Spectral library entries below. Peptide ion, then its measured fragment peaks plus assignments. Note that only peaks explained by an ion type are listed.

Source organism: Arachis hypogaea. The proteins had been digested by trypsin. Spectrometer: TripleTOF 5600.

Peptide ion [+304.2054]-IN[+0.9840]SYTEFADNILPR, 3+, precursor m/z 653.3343
```
136.074 [1000] = immonium Y
175.118 [612] = y1
230.078 [248] = internal DN
255.144 [403] = y2-NH3
272.168 [658] = y2
385.251 [211] = y3
390.300 [331] = a1
418.302 [792] = b1
498.345 [238] = y4
533.326 [414] = b2
602.343 [328] = b3-H2O
612.379 [270] = y5
620.348 [269] = b3
727.408 [819] = y6
783.409 [344] = b4
798.435 [557] = y7
884.466 [308] = b5
945.526 [288] = y8
1013.517 [441] = b6
```
Match probability: 0.99

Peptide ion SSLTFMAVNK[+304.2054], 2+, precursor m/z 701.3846
```
270.146 [363] = b3-H2O
288.160 [238] = b3
305.211 [318] = tag ion
371.195 [598] = b4-H2O
451.204 [196] = internal TFMA
451.313 [720] = y1
518.255 [223] = b5-H2O
536.269 [209] = b5
565.363 [1000] = y2
664.434 [837] = y3
720.328 [237] = b7-H2O
735.466 [958] = y4
866.523 [617] = y5
1013.585 [239] = y6
1114.624 [217] = y7
```
Match probability: 0.99

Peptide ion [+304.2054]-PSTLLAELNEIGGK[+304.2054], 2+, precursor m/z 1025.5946
```
451.316 [1000] = y1
508.346 [525] = y2
565.352 [685] = y3
807.485 [595] = y5
816.461 [388] = y13-NH3²⁺
921.529 [410] = y6
1234.671 [520] = y9
1347.788 [276] = y10
```
Match probability: 0.99

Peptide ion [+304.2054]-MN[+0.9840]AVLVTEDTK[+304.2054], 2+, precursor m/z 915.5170
```
305.211 [39] = tag ion
408.261 [39] = a1
436.254 [105] = b1
451.319 [132] = y1
551.276 [328] = b2
552.363 [104] = y2
622.312 [104] = b3
667.388 [41] = y3
721.376 [116] = b4
796.428 [52] = y4
834.477 [47] = b5
897.498 [39] = y5
933.550 [52] = b6
1278.649 [45] = b9
1394.778 [99] = y10
1830.016 [1000] = p
```
Match probability: 0.99

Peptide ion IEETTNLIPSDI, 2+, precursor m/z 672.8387
```
132.102 [86] = y1
215.136 [64] = a2
243.133 [115] = b2
247.128 [91] = y2
282.107 [144] = internal PSD-H2O
300.118 [369] = internal PSD
334.159 [118] = y3
431.212 [1000] = y4
544.295 [108] = y5
688.307 [112] = b6
801.395 [108] = b7
```
Match probability: 0.99